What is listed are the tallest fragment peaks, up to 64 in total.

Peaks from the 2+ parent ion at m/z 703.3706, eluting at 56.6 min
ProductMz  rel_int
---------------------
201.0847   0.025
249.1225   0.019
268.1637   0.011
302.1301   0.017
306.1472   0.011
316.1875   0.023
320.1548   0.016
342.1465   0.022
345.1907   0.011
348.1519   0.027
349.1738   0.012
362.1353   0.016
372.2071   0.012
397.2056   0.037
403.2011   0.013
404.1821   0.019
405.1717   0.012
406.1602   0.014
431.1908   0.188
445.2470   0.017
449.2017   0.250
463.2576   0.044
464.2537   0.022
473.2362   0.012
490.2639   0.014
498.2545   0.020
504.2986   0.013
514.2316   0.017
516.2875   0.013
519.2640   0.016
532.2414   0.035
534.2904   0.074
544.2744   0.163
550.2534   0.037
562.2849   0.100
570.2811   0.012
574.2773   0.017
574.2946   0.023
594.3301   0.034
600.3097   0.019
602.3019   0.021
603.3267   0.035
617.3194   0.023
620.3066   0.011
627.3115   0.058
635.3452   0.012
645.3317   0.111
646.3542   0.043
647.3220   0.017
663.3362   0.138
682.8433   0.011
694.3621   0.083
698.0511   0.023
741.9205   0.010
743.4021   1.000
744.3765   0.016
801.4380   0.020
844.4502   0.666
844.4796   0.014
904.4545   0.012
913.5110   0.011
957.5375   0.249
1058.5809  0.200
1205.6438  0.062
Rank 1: AEFTITPGSEVVR (secure)
Modified residues: none
Calculated mass: 1404.7249 Da
Cleavages seen: 7 of 12
Stretches of unproven order: A1-E2, G8-S9, E10-R13
Assignments: 646.3542 = y(6), 743.4021 = y(7), 372.2071 = y(7)^2+, 844.4502 = y(8), 957.5375 = y(9), 1058.5809 = y(10), 1205.6438 = y(11), 603.3267 = y(11)^2+, 201.0847 = b(2), 348.1519 = b(3), 449.2017 = b(4), 562.2849 = b(5), 663.3362 = b(6), 904.4545 = b(9), 594.3301 = y(11)-18^2+, 431.1908 = b(4)-18, 544.2744 = b(5)-18, 645.3317 = b(6)-18, 320.1548 = a(3), 534.2904 = a(5), 694.3621 = precursor-18^2+, 249.1225 = internal-FT, 316.1875 = internal-TIT

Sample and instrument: The biological source of the sample is Flavobacterium johnsoniae. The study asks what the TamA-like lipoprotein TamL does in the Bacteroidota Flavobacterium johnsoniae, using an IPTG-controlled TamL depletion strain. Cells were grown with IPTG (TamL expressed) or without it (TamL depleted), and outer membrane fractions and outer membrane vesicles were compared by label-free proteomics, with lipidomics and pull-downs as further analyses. Sample conditions: medium: CYE medium. Proteolytic enzyme: trypsin. Instrument: timsTOF Pro.